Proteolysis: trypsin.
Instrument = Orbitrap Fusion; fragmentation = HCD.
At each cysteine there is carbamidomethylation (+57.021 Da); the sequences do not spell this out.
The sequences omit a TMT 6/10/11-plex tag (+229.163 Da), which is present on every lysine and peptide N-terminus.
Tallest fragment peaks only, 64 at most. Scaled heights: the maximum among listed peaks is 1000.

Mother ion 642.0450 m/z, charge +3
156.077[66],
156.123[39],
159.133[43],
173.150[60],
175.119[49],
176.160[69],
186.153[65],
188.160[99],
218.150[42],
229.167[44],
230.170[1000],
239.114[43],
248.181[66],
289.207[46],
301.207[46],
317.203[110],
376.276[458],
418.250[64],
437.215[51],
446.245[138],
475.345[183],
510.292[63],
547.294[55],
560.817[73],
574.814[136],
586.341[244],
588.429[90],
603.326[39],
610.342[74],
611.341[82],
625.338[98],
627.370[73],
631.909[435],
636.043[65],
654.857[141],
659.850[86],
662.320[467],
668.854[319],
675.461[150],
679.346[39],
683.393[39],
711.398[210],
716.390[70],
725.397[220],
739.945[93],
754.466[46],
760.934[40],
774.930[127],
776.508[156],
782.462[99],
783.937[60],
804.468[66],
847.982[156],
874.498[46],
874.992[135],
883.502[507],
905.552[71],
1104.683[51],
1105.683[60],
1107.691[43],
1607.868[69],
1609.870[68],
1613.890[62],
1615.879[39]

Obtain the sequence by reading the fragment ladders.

The precursor ion at m/z 642.0450 carries charge 3+, so its neutral mass is 1923.113 Da.

y series, read from the C-terminus, beginning at water plus a proton (19.018):
y1 376.276: +357.258 = K(+229.16)
y2 475.345: +99.069 = V
y3 588.429: +113.084 = L/I
y4 675.461: +87.032 = S
y5 776.508: +101.047 = T
y6 905.552: +129.044 = E
The last y ion falls 1018.57 short of MH+, which corresponds to a stretch that the mass alone does not identify

b ions read from the N-terminal end; the starting point is a proton (1.007):
b1 317.203: +316.196 = S with the terminal +229.16
b2 446.245: +129.042 = E
b3 547.294: +101.049 = T
b4 662.320: +115.026 = D

Joining the ladders at b 662.320 and y 905.552: 357.26 = K(+229.16)

Matched to SETDKETSLVK, 1923.113 Da calc. Telling L from I takes more than these masses.

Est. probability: 99%
Marked peaks: cleaved tag (230.170), a1 (289.207), b1 (317.203), y1 (376.276), a2 (418.250), b2 (446.245), y2 (475.345), b5++ (510.292), b3 (547.294), b6++ (574.814), y3 (588.429), b7++ (625.338), y7++ (631.909), precursor-H2O+++ (636.043), b8-H2O++ (659.850), b4 (662.320), b8++ (668.854), y4 (675.461), b9-H2O++ (716.390), b9++ (725.397), y9++ (739.945), b10++ (774.930), y5 (776.508), y10++ (804.468), y6 (905.552)